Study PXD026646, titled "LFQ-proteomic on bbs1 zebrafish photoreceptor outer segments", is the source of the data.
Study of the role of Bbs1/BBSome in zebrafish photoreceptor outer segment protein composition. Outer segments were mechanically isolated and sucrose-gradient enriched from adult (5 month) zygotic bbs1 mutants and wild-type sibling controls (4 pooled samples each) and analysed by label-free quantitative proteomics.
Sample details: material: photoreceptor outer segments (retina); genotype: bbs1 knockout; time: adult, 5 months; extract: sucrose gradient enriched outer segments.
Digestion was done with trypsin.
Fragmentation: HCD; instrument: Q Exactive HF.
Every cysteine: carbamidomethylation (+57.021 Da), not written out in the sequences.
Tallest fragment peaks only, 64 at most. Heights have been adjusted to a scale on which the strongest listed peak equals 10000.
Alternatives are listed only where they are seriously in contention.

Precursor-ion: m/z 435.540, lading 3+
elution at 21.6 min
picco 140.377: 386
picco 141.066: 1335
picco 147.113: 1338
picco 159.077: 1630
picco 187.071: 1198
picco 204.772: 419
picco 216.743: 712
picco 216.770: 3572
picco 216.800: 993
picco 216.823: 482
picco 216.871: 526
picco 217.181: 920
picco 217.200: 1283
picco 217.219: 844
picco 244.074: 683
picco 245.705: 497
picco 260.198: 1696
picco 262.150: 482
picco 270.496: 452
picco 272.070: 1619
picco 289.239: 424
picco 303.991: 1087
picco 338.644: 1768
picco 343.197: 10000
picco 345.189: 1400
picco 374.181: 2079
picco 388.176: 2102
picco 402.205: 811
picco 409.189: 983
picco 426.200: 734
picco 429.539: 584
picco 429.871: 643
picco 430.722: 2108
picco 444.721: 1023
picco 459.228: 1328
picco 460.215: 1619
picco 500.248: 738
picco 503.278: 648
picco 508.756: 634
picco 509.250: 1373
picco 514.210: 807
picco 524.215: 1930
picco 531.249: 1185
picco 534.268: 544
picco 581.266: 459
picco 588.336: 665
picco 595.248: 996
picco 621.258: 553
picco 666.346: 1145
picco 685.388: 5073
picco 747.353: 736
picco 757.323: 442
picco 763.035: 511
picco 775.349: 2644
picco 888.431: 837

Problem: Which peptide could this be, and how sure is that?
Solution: QCVNHYNEIK
ID confidence: 99%

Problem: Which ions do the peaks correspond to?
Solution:
| m/z | ion |
|---|---|
| 147.113 | y1 |
| 260.198 | y2 |
| 272.070 | b2-NH3 |
| 402.205 | y6^2 |
| 429.539 | precursor-H2O^3 |
| 429.871 | precursor-NH3^3 |
| 459.228 | y7^2 |
| 500.248 | y8-NH3^2 |
| 503.278 | y4 |
| 508.756 | y8^2 |
| 514.210 | b8-H2O^2 |
| 621.258 | b5-H2O |
| 666.346 | y5 |

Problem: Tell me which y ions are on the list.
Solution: y1, y2, y4, y5, y6, y7 and y8.

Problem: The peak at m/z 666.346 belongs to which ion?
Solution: m/z 666.346: y5, the last 5 residues (YNEIK), charge 1+.

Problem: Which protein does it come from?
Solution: NADH dehydrogenase [ubiquinone] 1 alpha subcomplex subunit 10, mitochondrial (ndufa10, Q6PBM0), residues 182 to 191.